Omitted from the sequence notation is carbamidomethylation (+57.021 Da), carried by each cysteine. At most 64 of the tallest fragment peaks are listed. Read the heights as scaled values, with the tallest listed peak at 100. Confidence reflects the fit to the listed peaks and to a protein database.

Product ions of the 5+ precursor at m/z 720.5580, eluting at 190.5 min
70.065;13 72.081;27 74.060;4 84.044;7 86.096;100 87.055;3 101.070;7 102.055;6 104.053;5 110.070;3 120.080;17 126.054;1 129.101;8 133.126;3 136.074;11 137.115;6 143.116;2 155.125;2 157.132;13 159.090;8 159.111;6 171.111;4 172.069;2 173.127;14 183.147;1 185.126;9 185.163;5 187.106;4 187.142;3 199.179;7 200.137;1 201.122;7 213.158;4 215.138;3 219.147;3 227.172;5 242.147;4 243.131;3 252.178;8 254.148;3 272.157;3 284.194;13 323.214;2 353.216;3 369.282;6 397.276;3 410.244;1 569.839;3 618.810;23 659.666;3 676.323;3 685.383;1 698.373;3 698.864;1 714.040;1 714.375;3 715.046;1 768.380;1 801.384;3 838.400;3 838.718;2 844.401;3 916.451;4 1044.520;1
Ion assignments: 74.060 = y1++ | 838.400 = y20+++ | 171.111 = b1+ | 284.194 = b2+ | 129.101 = y1-H2O+ | 844.401 = b15-NH3++ | 143.116 = a1+ | 173.127 = VT-CO internal | 201.122 = VT internal | 70.065 = imm(P) | 72.081 = imm(V) | 84.044 = imm(E-H2O) | 86.096 = imm(L/I) | 87.055 = imm(N) | 101.070 = imm(Q) | 102.055 = imm(E) | 104.053 = imm(M) | 110.070 = imm(H) | 120.080 = imm(F) | 136.074 = imm(Y)
Sequences that fit:
  [Acetyl]-KIKNPYGGDAMDPFQFHDEEQRRKVTGQHK	uncertain, 60%
  another sequence or form	uncertain, 40%
Neutral mass: 3597.754 Da

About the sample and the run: Sample organism: Homo sapiens. Conditions of this sample: strain: U2OS; material: cells; method: SILAC labelling, Q Exactive. Ions fragmented via HCD.